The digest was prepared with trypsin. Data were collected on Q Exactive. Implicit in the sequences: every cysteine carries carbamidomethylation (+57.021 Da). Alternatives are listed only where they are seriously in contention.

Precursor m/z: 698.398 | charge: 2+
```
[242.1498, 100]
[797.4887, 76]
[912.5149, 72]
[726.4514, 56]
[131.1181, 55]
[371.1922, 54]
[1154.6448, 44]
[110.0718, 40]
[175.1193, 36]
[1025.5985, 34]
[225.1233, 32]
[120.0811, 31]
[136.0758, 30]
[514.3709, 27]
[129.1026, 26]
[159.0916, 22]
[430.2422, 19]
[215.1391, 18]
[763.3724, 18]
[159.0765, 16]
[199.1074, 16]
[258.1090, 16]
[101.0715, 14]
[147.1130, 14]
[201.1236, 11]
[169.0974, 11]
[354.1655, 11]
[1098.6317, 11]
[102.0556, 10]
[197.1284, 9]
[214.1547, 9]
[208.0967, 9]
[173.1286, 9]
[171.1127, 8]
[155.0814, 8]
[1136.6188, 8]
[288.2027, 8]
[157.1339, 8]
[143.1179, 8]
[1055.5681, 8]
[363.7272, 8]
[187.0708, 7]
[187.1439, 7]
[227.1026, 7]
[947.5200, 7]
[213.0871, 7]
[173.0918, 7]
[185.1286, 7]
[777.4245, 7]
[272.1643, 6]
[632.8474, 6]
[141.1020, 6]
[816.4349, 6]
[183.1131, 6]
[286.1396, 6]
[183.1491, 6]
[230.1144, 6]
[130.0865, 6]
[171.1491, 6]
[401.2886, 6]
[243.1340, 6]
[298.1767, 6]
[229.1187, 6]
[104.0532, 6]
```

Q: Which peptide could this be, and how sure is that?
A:
* LQELN(deam)APDIIIR (firm)

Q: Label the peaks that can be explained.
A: 101.0715: imm Q, 102.0556: imm E, 141.1020: int. AP-CO, 159.0765: int. N(deam)A-CO, 169.0974: int. AP, 175.1193: y1, 187.0708: int. N(deam)A, 201.1236: int. LN(deam)-CO, 213.0871: int. PD, 214.1547: a2, 215.1391: int. EL-CO, 225.1233: b2-NH3, 229.1187: int. LN(deam), 230.1144: int. QE-CO, 242.1498: b2, 243.1340: int. EL, 258.1090: int. QE, 288.2027: y2, 354.1655: b3-NH3, 363.7272: y6(2+), 371.1922: b3, 401.2886: y3, 514.3709: y4, 632.8474: y11-H2O(2+), 726.4514: y6, 797.4887: y7, 912.5149: y8, 1025.5985: y9, 1154.6448: y10

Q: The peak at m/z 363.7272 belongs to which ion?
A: That's y6(2+) at m/z 363.7272, in other words the last 6 residues (PDIIIR), charge 2+.